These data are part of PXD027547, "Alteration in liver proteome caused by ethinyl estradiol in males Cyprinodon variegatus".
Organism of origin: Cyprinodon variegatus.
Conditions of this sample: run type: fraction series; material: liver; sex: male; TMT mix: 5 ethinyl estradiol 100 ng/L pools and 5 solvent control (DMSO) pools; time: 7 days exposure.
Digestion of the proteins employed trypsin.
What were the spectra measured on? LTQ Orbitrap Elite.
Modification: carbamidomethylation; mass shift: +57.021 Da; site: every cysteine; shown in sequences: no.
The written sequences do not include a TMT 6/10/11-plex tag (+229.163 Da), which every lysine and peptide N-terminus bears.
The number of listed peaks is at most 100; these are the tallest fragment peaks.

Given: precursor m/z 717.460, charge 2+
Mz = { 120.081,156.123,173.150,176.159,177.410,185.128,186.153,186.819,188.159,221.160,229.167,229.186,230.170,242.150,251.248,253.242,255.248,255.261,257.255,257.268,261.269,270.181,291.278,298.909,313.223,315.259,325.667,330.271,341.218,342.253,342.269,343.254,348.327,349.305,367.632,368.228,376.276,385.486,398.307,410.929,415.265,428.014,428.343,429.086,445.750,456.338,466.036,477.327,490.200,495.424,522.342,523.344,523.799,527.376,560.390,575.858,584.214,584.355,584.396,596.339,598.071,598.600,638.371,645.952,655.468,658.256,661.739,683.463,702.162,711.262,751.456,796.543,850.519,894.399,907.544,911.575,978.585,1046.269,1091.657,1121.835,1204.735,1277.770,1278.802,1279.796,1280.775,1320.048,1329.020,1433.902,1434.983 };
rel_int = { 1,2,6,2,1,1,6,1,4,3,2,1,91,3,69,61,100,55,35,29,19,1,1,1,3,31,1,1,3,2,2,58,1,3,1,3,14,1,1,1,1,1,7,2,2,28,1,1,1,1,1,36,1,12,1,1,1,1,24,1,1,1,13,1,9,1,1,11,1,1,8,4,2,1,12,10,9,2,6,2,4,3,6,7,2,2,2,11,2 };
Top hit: LIAGVLDFK [confident, 99%]
Chemical formula: C63[13C]8H118N12[15N]2O16
Theoretical neutral mass: 1432.9059 Da
Explained intensity: 44%
Bonds covered: 8 of 8
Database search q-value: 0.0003
Neutral mass: 1432.905 Da
Interpreted peaks: 120.081 is immonium F; 230.170 is intact tag; 242.150 is internal IAG; 270.181 is internal GVL; 315.259 is a1+; 341.218 is internal IAGV; 343.254 is b1+; 376.276 is y1+; 428.343 is a2+; 456.338 is b2+; 523.344 is y2+; 527.376 is b3+; 584.396 is b4+; 638.371 is y3+; 655.468 is a5+; 683.463 is b5+; 751.456 is y4+; 796.543 is b6+; 850.519 is y5+; 907.544 is y6+; 911.575 is b7+; 978.585 is y7+; 1091.657 is y8+